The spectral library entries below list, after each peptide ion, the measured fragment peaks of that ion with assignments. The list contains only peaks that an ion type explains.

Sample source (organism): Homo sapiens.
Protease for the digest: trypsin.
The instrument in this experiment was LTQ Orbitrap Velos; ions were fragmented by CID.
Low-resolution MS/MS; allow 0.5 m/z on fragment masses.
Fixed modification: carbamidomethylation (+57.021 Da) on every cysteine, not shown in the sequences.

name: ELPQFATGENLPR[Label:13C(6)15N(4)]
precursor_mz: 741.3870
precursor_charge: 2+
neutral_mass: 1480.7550
peaks:
- [620.42, 100, "y11++"]
- [796.40, 17, "y7"]
- [867.46, 16, "y8"]
- [1014.45, 16, "y9"]
- [611.47, 15, "y11-H2O++"]
- [695.37, 14, "y6"]
- [1015.42, 7, "y9 iso1"]
- [597.18, 5, "b5-H2O"]
- [696.35, 5, "y6 iso1"]
- [797.44, 5, "y7 iso1"]
- [868.45, 4, "y8 iso1"]
- [509.25, 4, "y4"]
- [282.24, 4, "y2"]
- [1183.59, 4, "b11-NH3"]
- [668.41, 3, "b6-H2O"]
- [1239.63, 3, "y11"]
- [226.11, 3, "b2-NH3"]
- [769.38, 3, "b7-H2O"]
- [686.28, 2, "b6"]
- [450.26, 2, "b4-H2O"]
- [638.35, 2, "y5"]
Probability correct: 99%

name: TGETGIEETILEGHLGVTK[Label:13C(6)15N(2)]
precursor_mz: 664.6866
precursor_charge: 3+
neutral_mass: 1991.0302
peaks:
- [853.13, 100, "y16++"]
- [802.33, 37, "y15++"]
- [717.23, 36, "y13++"]
- [917.66, 32, "y17++"]
- [719.39, 24, "y7"]
- [961.54, 19, "y9"]
- [946.17, 18, "y18++"]
- [848.45, 12, "y8"]
- [708.53, 12, "y13-H2O++"]
- [908.74, 11, "y17-H2O++"]
- [937.49, 11, "y18-NH3++ or y18-H2O++"]
- [773.75, 9, "y14++"]
- [849.40, 7, "y8 iso1"]
- [720.41, 7, "y7 iso1"]
- [412.34, 6, "y4"]
- [525.26, 6, "y5"]
- [962.54, 6, "y9 iso1"]
- [481.41, 5, "y9++"]
- [288.15, 5, "b3"]
Probability correct: 99%

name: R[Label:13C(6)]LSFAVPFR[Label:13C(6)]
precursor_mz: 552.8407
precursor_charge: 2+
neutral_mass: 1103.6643
peaks:
- [680.43, 100, "b6"]
- [829.39, 47, "y7"]
- [942.55, 43, "y8"]
- [681.44, 42, "b6 iso1"]
- [924.48, 34, "b8"]
- [663.37, 33, "b6-NH3"]
- [581.30, 27, "b5"]
- [830.45, 26, "y7 iso1"]
- [425.31, 20, "y3"]
- [564.25, 20, "b5-NH3"]
- [742.46, 19, "y6"]
- [595.38, 15, "y5"]
- [943.59, 15, "y8 iso1"]
- [181.14, 15, "y1"]
- [664.36, 12, "b6-NH3 iso1"]
- [524.35, 12, "y4"]
- [311.28, 8, "y2-NH3"]
- [743.34, 8, "y6 iso1"]
- [811.50, 7, "y7-H2O"]
- [582.37, 7, "b5 iso1"]
- [907.51, 6, "b8-NH3"]
- [259.30, 6, "b2-NH3"]
- [506.34, 6, "y4-H2O"]
- [363.32, 6, "b3"]
- [407.17, 6, "y3-H2O"]
Probability correct: 99%

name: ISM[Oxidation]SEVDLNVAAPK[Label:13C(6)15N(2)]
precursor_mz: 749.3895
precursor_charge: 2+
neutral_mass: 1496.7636
peaks:
- [835.49, 100, "y8"]
- [934.50, 98, "y9"]
- [935.49, 44, "y9 iso1"]
- [1150.56, 42, "y11"]
- [720.42, 39, "y7"]
- [836.47, 34, "y8 iso1"]
- [607.44, 34, "y6"]
- [252.19, 27, "y2"]
- [1151.62, 25, "y11 iso1"]
- [1246.53, 21, "b12"]
- [1063.61, 20, "y10"]
- [323.26, 20, "y3"]
- [1175.50, 19, "b11"]
- [721.35, 19, "y7 iso1"]
- [692.79, 19, "y13++"]
- [891.38, 18, "b8"]
- [1176.62, 16, "b11 iso1"]
- [1247.57, 14, "b12 iso1"]
- [546.21, 13, "b5-H2O"]
- [1104.51, 10, "b10"]
- [663.19, 10, "b6"]
- [1064.58, 10, "y10 iso1"]
Probability correct: 99%